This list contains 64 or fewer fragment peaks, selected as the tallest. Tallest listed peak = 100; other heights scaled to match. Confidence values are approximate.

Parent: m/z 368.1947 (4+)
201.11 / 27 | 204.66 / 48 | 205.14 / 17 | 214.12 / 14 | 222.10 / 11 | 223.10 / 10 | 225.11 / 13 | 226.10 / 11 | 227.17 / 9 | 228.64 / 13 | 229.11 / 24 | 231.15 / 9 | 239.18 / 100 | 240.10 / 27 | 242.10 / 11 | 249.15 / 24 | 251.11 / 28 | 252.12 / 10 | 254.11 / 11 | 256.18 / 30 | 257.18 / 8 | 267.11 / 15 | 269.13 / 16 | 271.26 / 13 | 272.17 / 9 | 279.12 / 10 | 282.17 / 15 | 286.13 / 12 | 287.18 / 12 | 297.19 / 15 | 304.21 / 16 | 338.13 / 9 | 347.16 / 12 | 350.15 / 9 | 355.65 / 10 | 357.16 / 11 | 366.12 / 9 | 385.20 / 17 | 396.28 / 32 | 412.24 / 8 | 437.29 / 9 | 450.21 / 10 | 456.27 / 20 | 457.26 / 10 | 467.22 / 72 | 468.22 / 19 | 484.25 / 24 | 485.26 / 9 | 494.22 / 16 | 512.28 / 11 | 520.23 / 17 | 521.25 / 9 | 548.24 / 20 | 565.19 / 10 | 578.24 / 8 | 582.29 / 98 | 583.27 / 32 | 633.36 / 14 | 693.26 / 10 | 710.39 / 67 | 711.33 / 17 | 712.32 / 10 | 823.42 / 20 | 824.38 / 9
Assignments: b2-NH3 = 239.18 | b2 = 256.18 | y2-H2O = 286.13 | y2-NH3 = 287.18 | y2 = 304.21 | y5^2 = 355.65 | y6^2 = 412.24 | y3-NH3 = 450.21 | y3 = 467.22 | y3+i = 468.22 | b4 = 484.25 | b4+i = 485.26 | y4-NH3 = 565.19 | y4 = 582.29 | y4+i = 583.27 | y5 = 710.39 | y5+i = 711.33 | y6 = 823.42 | y6+i = 824.38
Possible peptides: {"VRPMYLKDYER": "very strong"}
PTMs: none; Chemical formula: C66H104N18O18S; Calculated mass: 1468.7497 Da; Mass error: +0.0 ppm; Backbone bonds with an ion: 7 of 10; Source protein: Protein KRI1 homolog (KRI1, Q8N9T8); Observed mass: 1468.750 Da; Order taken from the database: V1-R2, P3-M4, E10-R11

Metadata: Organism(s): Homo sapiens. Proximity labeling with split TurboID in HEK293A cells co-transfected with NTD-RRP1B and CTD-PP1g, labeled with biotin for 4 h, to identify proteins near the RRP1B–PP1γ complex. Biotinylated proteins were affinity-purified and either digested on-bead or separated by SDS-PAGE. Conditions of this sample: strain: HEK293A; material: cells; genotype: co-transfected NTD-RRP1B and CTD-PP1g split TurboID; treatment: biotin labeling; time: 4 h biotin labeling; extract: streptavidin affinity purification, on-bead digestion. The protease used was trypsin. Run on LTQ Orbitrap, fragmented with HCD. MS2 resolution: low (0.5 m/z tolerance).